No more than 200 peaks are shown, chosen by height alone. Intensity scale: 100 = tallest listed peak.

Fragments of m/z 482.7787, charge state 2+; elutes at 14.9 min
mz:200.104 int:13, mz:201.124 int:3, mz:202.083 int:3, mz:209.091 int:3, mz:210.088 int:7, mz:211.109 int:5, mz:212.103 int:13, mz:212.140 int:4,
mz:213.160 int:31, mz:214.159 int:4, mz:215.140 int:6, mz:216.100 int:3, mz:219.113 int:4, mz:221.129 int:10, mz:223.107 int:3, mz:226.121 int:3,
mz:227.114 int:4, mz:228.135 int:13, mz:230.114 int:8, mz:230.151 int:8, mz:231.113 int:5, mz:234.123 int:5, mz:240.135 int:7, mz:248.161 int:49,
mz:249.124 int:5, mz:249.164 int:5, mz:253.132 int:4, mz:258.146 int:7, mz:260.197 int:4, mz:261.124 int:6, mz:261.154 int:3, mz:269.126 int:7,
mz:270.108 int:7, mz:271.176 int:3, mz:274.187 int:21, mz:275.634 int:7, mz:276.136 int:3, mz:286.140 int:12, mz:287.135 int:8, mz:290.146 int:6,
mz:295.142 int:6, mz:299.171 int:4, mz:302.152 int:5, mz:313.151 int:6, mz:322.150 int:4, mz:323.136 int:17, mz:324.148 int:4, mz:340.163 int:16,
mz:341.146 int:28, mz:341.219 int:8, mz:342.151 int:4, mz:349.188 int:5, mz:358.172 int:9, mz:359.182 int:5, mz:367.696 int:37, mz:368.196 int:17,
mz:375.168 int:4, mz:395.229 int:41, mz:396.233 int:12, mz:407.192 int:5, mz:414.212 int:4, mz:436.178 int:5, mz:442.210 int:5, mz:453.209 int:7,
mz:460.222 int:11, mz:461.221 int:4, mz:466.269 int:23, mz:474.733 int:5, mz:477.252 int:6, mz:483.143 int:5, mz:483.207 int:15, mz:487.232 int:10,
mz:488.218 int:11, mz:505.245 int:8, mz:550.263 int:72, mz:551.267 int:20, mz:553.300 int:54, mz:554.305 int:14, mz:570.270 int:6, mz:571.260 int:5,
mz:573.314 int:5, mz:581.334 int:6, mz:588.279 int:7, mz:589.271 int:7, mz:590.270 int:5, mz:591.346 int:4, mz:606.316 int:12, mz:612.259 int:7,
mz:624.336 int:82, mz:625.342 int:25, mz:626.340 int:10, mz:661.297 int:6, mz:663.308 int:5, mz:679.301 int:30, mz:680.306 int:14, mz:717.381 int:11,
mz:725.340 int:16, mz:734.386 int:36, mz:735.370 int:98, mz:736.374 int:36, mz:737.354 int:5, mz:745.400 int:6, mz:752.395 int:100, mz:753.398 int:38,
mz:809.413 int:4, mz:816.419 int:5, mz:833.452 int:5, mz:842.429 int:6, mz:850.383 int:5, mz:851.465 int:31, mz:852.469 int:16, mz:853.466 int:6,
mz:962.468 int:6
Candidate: IVQASAFTK (99%)
Chemical formula: C44H73N11O13 | Error: +4.1 ppm | Intensity explained: 59% | Cleavages seen: 7 of 8 | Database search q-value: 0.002 | Precursor neutral mass: 963.543 Da | Specificity: one end was not made by the enzyme | Order not shown by the fragments: T8-K9
Annotated peaks: 248.161 [y2], 395.229 [y3], 466.269 [y4], 553.300 [y5], 624.336 [y6], 752.395 [y7], 851.465 [y8], 213.160 [b2], 341.219 [b3], 230.151 [y2-H2O], 734.386 [y7-H2O], 735.370 [y7-NH3], 367.696 [y7-H2O^2], 833.452 [y8-H2O], 200.104 [internal QA], 212.103 [internal ASA-H2O], 219.113 [internal AF], 221.129 [internal FT-CO], 228.135 [internal VQ], 230.114 [internal ASA], 231.113 [internal FT-H2O], 249.124 [internal FT], 269.126 [internal QAS-H2O], 287.135 [internal QAS], 299.171 [internal VQA], 358.172 [internal QASA], 407.192 [internal SAFT], 249.164 [y2 isotope], 368.196 [y7-H2O^2 isotope], 396.233 [y3 isotope], 554.305 [y5 isotope], 625.342 [y6 isotope], 626.340 [y6 2nd isotope], 736.374 [y7-NH3 isotope], 753.398 [y7 isotope], 852.469 [y8 isotope], 853.466 [y8 2nd isotope]

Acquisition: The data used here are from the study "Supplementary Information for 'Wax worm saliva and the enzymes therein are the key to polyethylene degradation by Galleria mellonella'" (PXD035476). The biological material was derived from Galleria mellonella. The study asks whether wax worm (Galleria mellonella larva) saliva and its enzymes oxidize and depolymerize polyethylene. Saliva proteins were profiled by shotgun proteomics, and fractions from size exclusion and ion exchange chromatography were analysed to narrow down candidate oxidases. Digestion protease: trypsin. Data acquired on Q Exactive HF.